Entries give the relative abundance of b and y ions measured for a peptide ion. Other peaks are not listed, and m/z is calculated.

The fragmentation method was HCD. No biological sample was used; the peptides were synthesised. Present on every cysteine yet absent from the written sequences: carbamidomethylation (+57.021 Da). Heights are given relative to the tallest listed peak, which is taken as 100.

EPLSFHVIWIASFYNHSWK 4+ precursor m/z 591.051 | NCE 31
147.11	21	y1
279.15	3	y4++
333.19	13	y2
336.17	4	y5++
417.70	15	y6++
420.22	23	y3
491.23	41	y7++
534.75	71	y8++
557.28	17	y4
570.27	100	y9++
596.64	22	y14+++
626.81	30	y10++
645.66	8	y15+++
671.33	34	y5
674.67	22	y16+++
711.35	11	b6
712.37	11	y17+++
719.85	23	y11++
764.40	15	b13++
776.39	11	y12++
825.92	7	y13++
834.39	58	y6
894.45	7	y14++
981.46	32	y7
1068.49	52	y8
1139.53	57	y9
1252.61	8	y10
1438.69	2	y11

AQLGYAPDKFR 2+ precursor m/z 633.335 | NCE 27
175.12	4	y1
200.10	100	b2
313.19	17	b3
322.19	2	y2
331.68	1	y5++
367.20	2	y6++
370.21	7	b4
448.73	3	y7++
450.28	14	y3
477.25	21	y8++
533.27	7	b5
533.79	68	y9++
546.28	1	b10++
565.31	2	y4
597.82	10	y10++
604.31	6	b6
662.36	51	y5
733.40	42	y6
816.39	1	b8
896.46	22	y7
953.48	83	y8
1066.57	70	y9
1091.55	1	b10

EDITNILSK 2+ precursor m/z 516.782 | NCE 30
147.11	31	y1
234.14	43	y2
245.08	31	b2
338.21	6	y6++
347.23	37	y3
394.75	8	y7++
460.31	23	y4
574.36	44	y5
675.40	100	y6
788.49	30	y7
903.51	6	y8

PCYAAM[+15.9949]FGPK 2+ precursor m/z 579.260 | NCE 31
147.11	5	y1
244.17	18	y2
258.09	100	b2
301.19	14	y3
369.19	1	y7++
421.15	18	b3
448.26	15	y4
492.19	8	b4
530.73	16	y9++
563.23	6	b5
595.29	8	y5
666.33	22	y6
710.26	3	b6
737.37	42	y7
900.43	76	y8
1060.46	47	y9

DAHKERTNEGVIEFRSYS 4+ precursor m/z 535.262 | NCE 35
106.05	87	y1
187.07	13	b2
269.11	2	y2
280.14	13	b7+++
291.14	6	b5++
324.13	27	b3
380.18	8	b10+++
452.23	6	b4
476.73	30	b8++
512.25	24	y4
529.27	37	y9++
541.25	10	b9++
569.77	100	b10++
594.97	9	b15+++
619.30	90	b11++
623.98	6	b16+++
659.31	54	y5
675.84	10	b12++
678.33	5	b17+++
740.36	6	b13++
788.36	50	y6
901.44	12	y7
1138.52	4	b10

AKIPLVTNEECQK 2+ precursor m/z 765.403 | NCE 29
147.11	1	y1
200.14	44	b2
313.22	37	b3
435.20	4	y3
564.24	3	y4
609.30	31	y10++
622.43	2	b6
665.84	11	y11++
693.29	2	y5
807.33	7	y6
908.38	22	y7
1007.45	15	y8
1120.53	6	y9
1217.58	100	y10
1330.67	9	y11

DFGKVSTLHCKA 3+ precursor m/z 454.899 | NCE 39
218.15	34	y2
258.12	31	y4++
263.10	23	b2
314.67	7	y5++
320.12	7	b3
365.19	6	y6++
378.18	100	y3
408.71	12	y7++
448.22	6	b4
458.24	8	y8++
515.24	92	y4
522.29	5	y9++
547.29	13	b5
550.80	11	y10++
628.32	19	y5
634.32	5	b6
729.37	16	y6
735.37	5	b7
816.40	56	y7
915.47	28	y8

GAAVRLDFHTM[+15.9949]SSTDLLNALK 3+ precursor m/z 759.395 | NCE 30
147.11	72	y1
200.10	13	b3
260.20	39	y2
331.23	18	y3
445.28	21	y4
484.26	42	b9++
534.78	35	b10++
558.36	12	y5
608.30	35	b11++
651.82	14	b12++
683.38	94	b7
745.86	17	b14++
797.40	65	y14++
803.37	99	b15++
830.45	46	b8
859.91	100	b16++
916.45	37	b17++
967.51	26	b9
973.48	42	b18++
1008.99	32	b19++
1061.58	22	y10